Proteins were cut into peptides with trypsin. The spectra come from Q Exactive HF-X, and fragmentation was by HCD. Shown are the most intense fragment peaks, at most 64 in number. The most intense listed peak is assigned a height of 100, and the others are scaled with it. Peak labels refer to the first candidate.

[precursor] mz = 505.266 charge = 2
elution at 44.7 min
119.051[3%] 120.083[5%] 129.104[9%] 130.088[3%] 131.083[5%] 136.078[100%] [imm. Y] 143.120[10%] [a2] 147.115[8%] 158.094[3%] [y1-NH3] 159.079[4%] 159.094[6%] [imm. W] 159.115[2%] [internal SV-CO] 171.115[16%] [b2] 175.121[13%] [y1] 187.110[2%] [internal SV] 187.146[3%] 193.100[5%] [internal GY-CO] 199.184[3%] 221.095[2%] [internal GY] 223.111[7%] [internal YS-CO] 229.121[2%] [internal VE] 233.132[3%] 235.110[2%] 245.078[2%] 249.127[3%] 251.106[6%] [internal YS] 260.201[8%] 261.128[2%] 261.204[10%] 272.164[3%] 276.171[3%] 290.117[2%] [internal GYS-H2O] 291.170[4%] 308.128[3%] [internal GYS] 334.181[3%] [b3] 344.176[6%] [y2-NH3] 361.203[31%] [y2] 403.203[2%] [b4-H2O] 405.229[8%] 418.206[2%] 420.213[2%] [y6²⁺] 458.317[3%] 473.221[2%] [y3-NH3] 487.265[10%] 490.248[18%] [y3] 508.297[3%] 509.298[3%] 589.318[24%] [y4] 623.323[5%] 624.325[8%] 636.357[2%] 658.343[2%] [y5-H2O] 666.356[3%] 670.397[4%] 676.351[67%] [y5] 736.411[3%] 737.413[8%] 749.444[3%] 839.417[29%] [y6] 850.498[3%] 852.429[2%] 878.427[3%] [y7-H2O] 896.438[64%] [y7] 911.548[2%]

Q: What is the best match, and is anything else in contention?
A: LGYSVEWR
ID confidence: very high, 99%
Probable co-eluting peptide: SAIIDVYAR (2+, m/z 504.29): b2 159.08, b3 272.16, y4 508.30, y5 623.32, y6 736.41